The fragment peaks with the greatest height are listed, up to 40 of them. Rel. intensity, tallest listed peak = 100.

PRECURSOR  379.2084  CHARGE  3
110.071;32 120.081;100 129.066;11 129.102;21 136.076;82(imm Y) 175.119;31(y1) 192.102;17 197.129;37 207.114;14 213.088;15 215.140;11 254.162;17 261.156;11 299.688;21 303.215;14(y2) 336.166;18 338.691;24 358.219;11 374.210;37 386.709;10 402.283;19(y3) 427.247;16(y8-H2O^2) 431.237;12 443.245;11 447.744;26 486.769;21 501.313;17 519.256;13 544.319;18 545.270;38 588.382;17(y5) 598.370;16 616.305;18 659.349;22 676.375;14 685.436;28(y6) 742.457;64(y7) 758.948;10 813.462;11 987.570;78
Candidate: YTEGPSVVKR - 99%
PTMs: none; Molecular formula: C50H82N14O16; Calculated monoisotopic mass: 1134.6033 Da; Precursor mass error: +0.0 ppm; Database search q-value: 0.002; Protein match: Protein sprouty homolog 1 (SPRY1, O43609); Protein's organism: Homo sapiens; Order not fixed by the main ion series: Y1-E3, S6-V7

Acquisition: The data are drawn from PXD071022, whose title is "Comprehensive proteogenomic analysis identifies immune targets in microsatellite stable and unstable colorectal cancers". Derived from Homo sapiens. No protease step here; the peptides were measured undigested. For these measurements the instrument was Orbitrap Ascend.